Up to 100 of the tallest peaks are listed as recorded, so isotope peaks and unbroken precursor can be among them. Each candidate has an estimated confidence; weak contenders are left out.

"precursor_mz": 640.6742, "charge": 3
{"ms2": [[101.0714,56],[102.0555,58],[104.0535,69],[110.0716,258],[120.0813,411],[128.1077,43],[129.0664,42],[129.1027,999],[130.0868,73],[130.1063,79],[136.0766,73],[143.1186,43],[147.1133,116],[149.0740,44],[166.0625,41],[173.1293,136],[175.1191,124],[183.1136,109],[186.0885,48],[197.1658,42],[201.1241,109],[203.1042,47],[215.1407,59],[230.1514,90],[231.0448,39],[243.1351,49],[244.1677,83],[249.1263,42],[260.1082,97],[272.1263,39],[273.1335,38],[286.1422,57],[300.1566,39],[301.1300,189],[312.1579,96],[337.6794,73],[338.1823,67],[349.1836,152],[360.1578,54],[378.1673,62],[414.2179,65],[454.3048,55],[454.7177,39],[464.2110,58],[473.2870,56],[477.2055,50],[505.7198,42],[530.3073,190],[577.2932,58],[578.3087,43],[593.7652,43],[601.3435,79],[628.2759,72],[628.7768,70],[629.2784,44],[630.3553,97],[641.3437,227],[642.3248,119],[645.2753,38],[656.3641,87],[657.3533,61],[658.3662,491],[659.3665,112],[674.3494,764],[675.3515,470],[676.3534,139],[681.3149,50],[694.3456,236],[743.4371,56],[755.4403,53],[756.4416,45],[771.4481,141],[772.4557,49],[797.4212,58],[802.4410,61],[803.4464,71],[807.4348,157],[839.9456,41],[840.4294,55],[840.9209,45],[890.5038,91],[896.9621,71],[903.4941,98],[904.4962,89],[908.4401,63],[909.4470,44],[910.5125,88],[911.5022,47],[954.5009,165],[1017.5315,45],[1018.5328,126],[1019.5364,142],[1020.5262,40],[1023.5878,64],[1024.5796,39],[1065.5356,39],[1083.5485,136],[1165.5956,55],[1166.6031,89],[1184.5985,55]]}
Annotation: 175.1191 y1; 349.1836 y3; 464.2110 y4; 577.2932 y5; 674.3494 y6; 337.6794 y6^2; 802.4410 y7; 903.4941 y8; 1018.5328 y9; 1165.5956 y10; 656.3641 b6; 755.4403 b7; 1017.5315 b9; 286.1422 int. GID; 300.1566 int. LEG; 102.0555 imm E; 120.0813 imm F; 675.3515 y6 isotope; 676.3534 y6 2nd isotope; 756.4416 b7 isotope; 904.4962 y8 isotope; 1019.5364 y9 isotope
First choice: KLEGIDVFDTKPLDSSR - very high, 99%
Chemical formula: C84H138N22O29 | Matched intensity: 30% | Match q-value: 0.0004 | Organism: Saccharomyces cerevisiae

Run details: organism=Saccharomyces cerevisiae. The peptides come from proteins digested with trypsin. Fragmentation mode: HCD.